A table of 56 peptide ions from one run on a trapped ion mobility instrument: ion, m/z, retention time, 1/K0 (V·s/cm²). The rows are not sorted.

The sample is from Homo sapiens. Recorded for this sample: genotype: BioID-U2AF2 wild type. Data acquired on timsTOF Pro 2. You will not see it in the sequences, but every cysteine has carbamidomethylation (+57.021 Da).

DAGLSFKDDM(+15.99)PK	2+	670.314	42.9	1.030
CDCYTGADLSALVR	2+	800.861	70.2	1.074
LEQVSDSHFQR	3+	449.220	33.2	0.812
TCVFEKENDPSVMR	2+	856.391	46.2	1.119
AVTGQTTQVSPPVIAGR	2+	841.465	55.5	1.093
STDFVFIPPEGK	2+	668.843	71.7	0.950
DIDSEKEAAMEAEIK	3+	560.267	54.7	0.874
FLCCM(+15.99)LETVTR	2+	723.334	59.6	1.028
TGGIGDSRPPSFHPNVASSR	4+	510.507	44.3	0.894
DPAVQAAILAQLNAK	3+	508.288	79.6	0.855
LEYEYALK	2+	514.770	54.8	0.900
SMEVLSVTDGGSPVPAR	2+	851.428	66.2	1.071
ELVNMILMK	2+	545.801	76.7	0.898
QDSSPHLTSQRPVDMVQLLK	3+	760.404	66.9	0.952
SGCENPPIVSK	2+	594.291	35.2	0.943
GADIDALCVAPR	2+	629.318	59.8	0.988
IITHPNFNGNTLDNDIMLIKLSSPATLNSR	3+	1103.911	86.4	1.237
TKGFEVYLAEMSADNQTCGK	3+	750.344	69.3	0.930
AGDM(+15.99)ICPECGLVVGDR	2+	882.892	60.5	1.085
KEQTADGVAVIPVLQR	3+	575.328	63.1	0.918
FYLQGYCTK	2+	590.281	54.8	0.942
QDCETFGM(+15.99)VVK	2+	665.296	47.5	1.016
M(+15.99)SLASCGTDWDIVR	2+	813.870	67.2	1.066
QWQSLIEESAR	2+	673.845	62.0	0.990
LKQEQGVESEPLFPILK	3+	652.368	74.6	0.955
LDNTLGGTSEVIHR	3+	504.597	48.3	0.846
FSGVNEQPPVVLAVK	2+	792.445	70.2	1.075
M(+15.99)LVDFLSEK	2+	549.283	58.3	0.935
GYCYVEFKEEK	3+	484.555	45.8	0.822
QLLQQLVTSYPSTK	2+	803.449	72.0	1.065
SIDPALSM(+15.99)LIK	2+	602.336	73.4	0.933
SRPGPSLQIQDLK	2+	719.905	52.6	1.033
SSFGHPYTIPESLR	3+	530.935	58.5	0.868
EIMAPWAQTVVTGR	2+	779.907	76.4	1.046
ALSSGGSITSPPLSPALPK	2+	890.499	69.9	1.124
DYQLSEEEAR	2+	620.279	41.3	0.959
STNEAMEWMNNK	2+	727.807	55.4	1.005
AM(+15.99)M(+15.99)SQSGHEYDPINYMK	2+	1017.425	53.2	1.168
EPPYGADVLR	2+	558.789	54.4	0.907
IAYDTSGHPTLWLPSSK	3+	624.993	66.6	0.911
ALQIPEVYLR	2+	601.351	76.1	0.938
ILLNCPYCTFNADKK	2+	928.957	59.6	1.145
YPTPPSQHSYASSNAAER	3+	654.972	35.4	0.898
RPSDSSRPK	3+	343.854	84.9	0.717
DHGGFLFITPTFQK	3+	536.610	81.4	0.806
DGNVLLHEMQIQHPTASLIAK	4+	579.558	73.2	0.924
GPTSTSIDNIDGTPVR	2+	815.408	55.0	1.051
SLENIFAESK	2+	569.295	62.8	0.924
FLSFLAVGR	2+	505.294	79.5	0.844
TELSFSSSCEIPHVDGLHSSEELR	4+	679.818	68.7	0.978
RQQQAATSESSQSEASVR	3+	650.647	14.4	0.829
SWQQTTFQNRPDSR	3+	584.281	39.5	0.862
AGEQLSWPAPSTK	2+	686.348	57.7	0.976
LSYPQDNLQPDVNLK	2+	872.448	65.8	1.099
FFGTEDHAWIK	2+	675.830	60.7	1.018
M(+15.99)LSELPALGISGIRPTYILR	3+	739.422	89.0	1.064